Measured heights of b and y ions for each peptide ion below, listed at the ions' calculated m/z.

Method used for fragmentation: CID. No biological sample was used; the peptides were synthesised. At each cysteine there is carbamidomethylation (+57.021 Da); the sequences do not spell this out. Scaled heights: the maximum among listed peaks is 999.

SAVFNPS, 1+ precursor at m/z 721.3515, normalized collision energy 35
203.103 Th / 20 [y2]
258.145 Th / 70 [b3]
317.146 Th / 100 [y3]
405.213 Th / 50 [b4]
464.214 Th / 110 [y4]
519.256 Th / 999 [b5]
563.282 Th / 50 [y5]
616.309 Th / 80 [b6]

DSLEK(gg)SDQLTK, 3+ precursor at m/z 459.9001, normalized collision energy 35
147.113 Th / 30 [y1]
203.066 Th / 120 [b2]
248.160 Th / 50 [y2]
302.669 Th / 30 [y5^2]
316.150 Th / 30 [b3]
344.169 Th / 50 [b5^2]
346.185 Th / 60 [y6^2]
361.245 Th / 80 [y3]
387.685 Th / 30 [b6^2]
445.193 Th / 140 [b4]
467.254 Th / 150 [y7^2]
489.303 Th / 100 [y4]
509.228 Th / 30 [b8^2]
531.775 Th / 450 [y8^2]
565.770 Th / 50 [b9^2]
588.317 Th / 999 [y9^2]
604.330 Th / 110 [y5]
616.294 Th / 70 [b10^2]
631.833 Th / 60 [y10^2]
687.331 Th / 30 [b5]
691.362 Th / 150 [y6]

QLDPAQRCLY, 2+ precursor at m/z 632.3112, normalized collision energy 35
182.081 Th / 30 [y1]
242.150 Th / 80 [b2]
295.165 Th / 40 [y2]
357.177 Th / 120 [b3]
405.700 Th / 110 [y6^2]
454.230 Th / 400 [b4]
455.196 Th / 40 [y3]
485.232 Th / 100 [b8^2]
511.740 Th / 130 [y8^2]
525.267 Th / 40 [b5]
541.774 Th / 999 [b9^2]
568.282 Th / 30 [y9^2]
611.297 Th / 210 [y4]
653.325 Th / 30 [b6]
739.356 Th / 120 [y5]
809.426 Th / 30 [b7]
810.393 Th / 40 [y6]
907.445 Th / 490 [y7]
969.457 Th / 40 [b8]
1022.472 Th / 210 [y8]
1082.541 Th / 20 [b9]